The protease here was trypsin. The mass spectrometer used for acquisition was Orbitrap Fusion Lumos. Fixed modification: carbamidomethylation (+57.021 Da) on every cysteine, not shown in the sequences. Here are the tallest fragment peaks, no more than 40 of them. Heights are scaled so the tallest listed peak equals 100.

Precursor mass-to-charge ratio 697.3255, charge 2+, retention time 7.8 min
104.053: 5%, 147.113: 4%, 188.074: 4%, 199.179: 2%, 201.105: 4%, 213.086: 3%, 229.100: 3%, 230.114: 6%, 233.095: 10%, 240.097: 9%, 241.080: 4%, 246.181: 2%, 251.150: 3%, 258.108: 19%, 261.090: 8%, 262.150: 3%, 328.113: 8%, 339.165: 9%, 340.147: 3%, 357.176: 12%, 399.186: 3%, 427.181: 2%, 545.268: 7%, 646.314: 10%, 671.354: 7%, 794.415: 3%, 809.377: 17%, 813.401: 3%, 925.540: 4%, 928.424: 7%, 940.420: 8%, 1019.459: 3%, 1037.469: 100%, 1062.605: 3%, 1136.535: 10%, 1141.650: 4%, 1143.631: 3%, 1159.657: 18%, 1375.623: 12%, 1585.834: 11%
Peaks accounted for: [(262.150, "y(2) +SR"), (545.268, "y(5) +GPE"), (646.314, "y(6) +T"), (809.377, "y(7) +Y"), (940.420, "y(8) +M"), (1037.469, "y(9) +P"), (1136.535, "y(10) +V"), (258.108, "b(2) +QE"), (357.176, "b(3) +V"), (1019.459, "y(9)-18"), (240.097, "b(2)-18"), (241.080, "b(2)-17"), (339.165, "b(3)-18"), (340.147, "b(3)-17"), (230.114, "a(2)"), (201.105, "int PM-28"), (229.100, "int PM"), (104.053, "immonium M")]
Plausible peptides:
#1 QEVPMYTGPESR, 0.95
Modified residues: none
Chemical formula: C59H92N16O21S
Intensity explained: 65%
Backbone bonds with an ion: 7 of 11
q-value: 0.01
Measured neutral mass: 1392.636 Da
Order taken from the database: Q1-E2, G8-E10, S11-R12